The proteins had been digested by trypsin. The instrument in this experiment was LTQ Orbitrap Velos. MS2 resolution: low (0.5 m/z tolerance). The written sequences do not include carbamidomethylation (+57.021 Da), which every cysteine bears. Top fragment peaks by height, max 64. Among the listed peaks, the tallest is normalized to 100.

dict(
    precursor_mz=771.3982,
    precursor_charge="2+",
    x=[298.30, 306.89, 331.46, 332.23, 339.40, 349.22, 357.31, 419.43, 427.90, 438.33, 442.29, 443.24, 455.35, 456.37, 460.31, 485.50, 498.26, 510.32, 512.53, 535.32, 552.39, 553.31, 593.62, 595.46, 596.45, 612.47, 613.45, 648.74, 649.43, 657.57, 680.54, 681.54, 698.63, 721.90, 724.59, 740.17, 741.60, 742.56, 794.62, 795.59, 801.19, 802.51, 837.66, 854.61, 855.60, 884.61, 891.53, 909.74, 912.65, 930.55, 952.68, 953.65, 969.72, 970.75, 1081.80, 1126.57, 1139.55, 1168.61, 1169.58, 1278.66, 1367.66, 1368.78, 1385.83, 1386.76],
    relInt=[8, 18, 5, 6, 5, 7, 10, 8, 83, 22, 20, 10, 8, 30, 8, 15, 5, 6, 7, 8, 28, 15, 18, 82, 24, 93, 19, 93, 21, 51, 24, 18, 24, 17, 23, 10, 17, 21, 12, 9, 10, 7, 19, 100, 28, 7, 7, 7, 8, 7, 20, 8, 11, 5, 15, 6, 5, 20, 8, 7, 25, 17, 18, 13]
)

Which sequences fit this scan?
VEQSEDLEPALRR
Reliability: secure, 99%

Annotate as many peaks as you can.
331.46 → y2
339.40 → b3-H2O
357.31 → b3
427.90 → y7^2
485.50 → y8^2
498.26 → y4-NH3
593.62 → y10^2
595.46 → y5-NH3
596.45 → y5-NH3 iso1
612.47 → y5
613.45 → y5 iso1
657.57 → y11^2
721.90 → y12^2
741.60 → y6
801.19 → b7
854.61 → y7
855.60 → y7 iso1
912.65 → b8-H2O
930.55 → b8
969.72 → y8
970.75 → y8 iso1
1168.61 → y10-NH3
1169.58 → y10-NH3 iso1
1367.66 → b12
1368.78 → b12 iso1

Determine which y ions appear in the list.
y2, y5, y6, y7, y8, y10, y11 and y12.

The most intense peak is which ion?
m/z 854.61 is identified as y7, representing the last 7 residues (LEPALRR), charge 1+.